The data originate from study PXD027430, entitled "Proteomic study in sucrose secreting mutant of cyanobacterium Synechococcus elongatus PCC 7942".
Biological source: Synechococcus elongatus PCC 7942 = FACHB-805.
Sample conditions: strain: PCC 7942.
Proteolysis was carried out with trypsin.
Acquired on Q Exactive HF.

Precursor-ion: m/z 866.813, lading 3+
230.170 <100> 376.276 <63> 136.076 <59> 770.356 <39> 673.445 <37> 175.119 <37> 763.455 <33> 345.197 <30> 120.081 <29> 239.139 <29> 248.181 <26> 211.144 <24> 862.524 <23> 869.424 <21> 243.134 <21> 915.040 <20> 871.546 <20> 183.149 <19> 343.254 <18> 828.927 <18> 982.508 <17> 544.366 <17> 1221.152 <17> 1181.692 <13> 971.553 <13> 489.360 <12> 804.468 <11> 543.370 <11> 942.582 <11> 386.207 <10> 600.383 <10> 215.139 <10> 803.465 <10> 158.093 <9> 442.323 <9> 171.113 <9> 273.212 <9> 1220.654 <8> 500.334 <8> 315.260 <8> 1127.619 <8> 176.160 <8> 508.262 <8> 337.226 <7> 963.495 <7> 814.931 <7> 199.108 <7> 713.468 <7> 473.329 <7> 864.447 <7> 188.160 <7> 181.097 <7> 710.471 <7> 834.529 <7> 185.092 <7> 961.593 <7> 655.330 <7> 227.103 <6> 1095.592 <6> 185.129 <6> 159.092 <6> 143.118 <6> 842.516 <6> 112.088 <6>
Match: (+229.16)-DYFDVLIREFEAPTPSLK(+229.16)
Probability: 0.99
Modifications: a TMT 6/10/11-plex tag on the N-terminus and a TMT 6/10/11-plex tag on K18
Organism: Synechococcus sp.
Observed mass: 2597.417 Da
Marked peaks:
112.088 → immonium R-NH3
120.081 → immonium F
136.076 → immonium Y
171.113 → internal-PT-CO
181.097 → internal-PT-H2O
185.092 → internal-PS
199.108 → internal-PT
230.170 → cleaved tag
337.226 → y4++
345.197 → b1
376.276 → y1
489.360 → y2
508.262 → b2
655.330 → b3
673.445 → y4
770.356 → b4
828.927 → b11++
864.447 → b12++
869.424 → b5
871.546 → y6
915.040 → y14++
942.582 → y7
963.495 → b14++
982.508 → b6
1095.592 → b7
1127.619 → y17++